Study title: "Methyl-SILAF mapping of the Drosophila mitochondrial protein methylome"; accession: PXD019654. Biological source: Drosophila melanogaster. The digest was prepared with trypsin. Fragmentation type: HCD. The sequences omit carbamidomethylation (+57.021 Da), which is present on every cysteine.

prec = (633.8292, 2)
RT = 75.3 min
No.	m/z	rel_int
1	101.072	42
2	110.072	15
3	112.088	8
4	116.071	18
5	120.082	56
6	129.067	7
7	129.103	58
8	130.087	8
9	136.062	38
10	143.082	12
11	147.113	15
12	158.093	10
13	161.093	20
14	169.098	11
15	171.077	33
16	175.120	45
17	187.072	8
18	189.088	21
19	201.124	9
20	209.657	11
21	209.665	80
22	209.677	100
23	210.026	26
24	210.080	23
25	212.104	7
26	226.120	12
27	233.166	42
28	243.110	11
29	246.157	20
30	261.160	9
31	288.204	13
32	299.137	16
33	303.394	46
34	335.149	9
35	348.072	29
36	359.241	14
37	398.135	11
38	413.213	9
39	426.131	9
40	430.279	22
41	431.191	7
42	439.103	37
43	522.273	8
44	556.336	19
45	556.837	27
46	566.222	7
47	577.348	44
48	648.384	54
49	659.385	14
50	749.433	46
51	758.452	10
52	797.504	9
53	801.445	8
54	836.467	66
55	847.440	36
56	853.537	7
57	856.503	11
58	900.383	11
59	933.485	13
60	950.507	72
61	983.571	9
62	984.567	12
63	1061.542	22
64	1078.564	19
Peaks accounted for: y1+ +R 175.12; y2+ +A 246.16; y3+ +I 359.24; y4+ +A 430.28; y5+ +F 577.35; y6+ +A 648.38; y7+ +T 749.43; y8+ +S 836.47; y9+ +N 950.51; y10+ +Q 1078.56; b2+ +ST 189.09; b4+ +QN 431.19; y1-NH3+ 158.09; y9-NH3+ 933.49; y10-NH3+ 1061.54; b2-H2O+ 171.08; b3-H2O+ 299.14; a2+ 161.09; imm(Q) 101.07; imm(R-NH3) 112.09; imm(F) 120.08
Call: STQNSTAFAIAR (0.99)
PTMs: none; Monoisotopic mass: 1265.6364 Da; Precursor error: +5.9 ppm; Intensity explained: 43%; Cleavages seen: 10 of 11; Source protein: AT02348p (UQCR-C2, Q9VV75); Residues: 84-95; Specificity: one end was not made by the enzyme